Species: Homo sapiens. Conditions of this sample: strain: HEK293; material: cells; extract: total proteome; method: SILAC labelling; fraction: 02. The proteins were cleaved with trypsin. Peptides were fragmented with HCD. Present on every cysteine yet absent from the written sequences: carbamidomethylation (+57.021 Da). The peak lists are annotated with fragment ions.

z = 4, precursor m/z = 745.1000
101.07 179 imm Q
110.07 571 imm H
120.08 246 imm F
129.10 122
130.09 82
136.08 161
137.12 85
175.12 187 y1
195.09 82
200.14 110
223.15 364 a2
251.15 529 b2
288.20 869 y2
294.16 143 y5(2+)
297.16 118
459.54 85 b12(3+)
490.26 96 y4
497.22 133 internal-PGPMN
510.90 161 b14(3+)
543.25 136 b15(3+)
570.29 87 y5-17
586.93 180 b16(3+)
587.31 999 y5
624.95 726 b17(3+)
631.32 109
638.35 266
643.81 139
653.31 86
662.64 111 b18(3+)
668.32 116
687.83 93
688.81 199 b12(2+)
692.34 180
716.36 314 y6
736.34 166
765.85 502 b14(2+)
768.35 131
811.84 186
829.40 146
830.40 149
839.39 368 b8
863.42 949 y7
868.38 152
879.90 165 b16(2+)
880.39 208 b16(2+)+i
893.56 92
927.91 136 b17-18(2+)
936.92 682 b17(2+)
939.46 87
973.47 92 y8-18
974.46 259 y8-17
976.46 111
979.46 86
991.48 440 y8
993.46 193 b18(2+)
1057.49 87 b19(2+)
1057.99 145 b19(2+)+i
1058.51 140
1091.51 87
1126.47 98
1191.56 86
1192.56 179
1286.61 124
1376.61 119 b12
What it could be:
1. HLGTSEVDHERDPGPMNIQFEPSDLR via the M+1 peak | good
Formula: C126H194N38O44S; Theoretical neutral mass: 2975.3832 Da; Intensity explained: 74%; Source protein: Neutral amino acid transporter 9 (SLC38A9, Q8NBW4); Residues whose order the peaks leave open: H1-L2, G3-D8, H9-D12, P13-G14, S23-D24